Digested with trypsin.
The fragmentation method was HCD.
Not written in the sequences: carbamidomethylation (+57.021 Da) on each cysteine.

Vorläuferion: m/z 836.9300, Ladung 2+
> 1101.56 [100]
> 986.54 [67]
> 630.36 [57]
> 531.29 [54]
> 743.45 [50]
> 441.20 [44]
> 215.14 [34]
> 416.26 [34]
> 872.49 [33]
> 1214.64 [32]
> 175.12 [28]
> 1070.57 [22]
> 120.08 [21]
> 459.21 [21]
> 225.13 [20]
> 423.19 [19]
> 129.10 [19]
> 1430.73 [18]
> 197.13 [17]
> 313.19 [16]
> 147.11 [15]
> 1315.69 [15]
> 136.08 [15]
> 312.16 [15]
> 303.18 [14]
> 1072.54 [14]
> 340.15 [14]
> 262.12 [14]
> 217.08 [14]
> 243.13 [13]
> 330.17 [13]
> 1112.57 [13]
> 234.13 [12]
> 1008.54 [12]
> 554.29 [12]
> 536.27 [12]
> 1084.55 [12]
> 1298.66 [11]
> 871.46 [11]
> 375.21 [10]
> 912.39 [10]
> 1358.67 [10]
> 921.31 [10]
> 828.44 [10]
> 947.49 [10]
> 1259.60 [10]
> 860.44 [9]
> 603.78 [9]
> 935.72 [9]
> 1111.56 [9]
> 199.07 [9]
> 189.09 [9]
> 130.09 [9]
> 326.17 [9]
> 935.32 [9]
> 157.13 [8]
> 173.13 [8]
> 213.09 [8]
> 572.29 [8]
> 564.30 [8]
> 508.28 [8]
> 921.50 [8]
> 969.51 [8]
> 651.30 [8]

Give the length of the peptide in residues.
14 residues in total.

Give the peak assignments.
- 175.12: y1 +R
- 303.18: y2 +Q
- 416.26: y3 +L
- 531.29: y4 +D
- 630.36: y5 +V
- 743.45: y6 +I
- 872.49: y7 +E
- 986.54: y8 +N
- 1101.56: y9 +N[Deamidated]
- 1214.64: y10 +L
- 1315.69: y11 +T
- 1430.73: y12 +D
- 243.13: b2 +EL
- 459.21: b4 +DT
- 572.29: b5 +L
- 969.51: y8-NH3
- 1298.66: y11-NH3
- 225.13: b2-H2O
- 340.15: b3-H2O
- 441.20: b4-H2O
- 554.29: b5-H2O
- 215.14: a2
- 330.17: a3
- 189.09: int. DT-CO
- 199.07: int. DT-H2O
- 217.08: int. DT

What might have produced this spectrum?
{"ELDTLN[Deamidated]NEIVDLQR": "confident"}

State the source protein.
Epidermal growth factor receptor substrate 15 (EPS15, P42566), residues 334 to 347.